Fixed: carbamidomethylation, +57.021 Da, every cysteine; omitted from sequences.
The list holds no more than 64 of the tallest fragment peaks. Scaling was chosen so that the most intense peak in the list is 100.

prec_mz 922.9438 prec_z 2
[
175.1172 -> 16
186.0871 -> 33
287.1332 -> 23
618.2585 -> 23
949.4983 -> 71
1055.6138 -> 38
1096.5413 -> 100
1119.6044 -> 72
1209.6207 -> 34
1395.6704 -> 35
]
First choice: GQTYDALSSQANITGYR, high
Modified residues: none; Chemical formula: C78H121N23O29; Calculated mass: 1843.8701 Da; Mass error: +1.6 ppm; Bonds covered: 6 of 16; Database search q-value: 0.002
Identified fragments: {"y(1)": 175.1172, "y(10)": 1096.5413, "y(11)": 1209.6207, "y(13)": 1395.6704, "b(2)": 186.0871, "b(3)": 287.1332, "b(6)-H2O": 618.2585}

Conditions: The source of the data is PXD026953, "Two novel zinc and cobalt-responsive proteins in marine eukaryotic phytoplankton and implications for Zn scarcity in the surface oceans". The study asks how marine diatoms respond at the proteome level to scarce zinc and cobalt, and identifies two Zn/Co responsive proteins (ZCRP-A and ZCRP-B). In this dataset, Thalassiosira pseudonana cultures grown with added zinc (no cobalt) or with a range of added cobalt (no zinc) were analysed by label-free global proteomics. Sample conditions: organism: Thalassiosira pseudonana; strain: CCMP1335; material: whole cells; treatment: zinc added (no cobalt); time: log phase; medium: EDTA-buffered trace metal seawater medium. Digestion enzyme: trypsin. Acquisition was done on Q Exactive.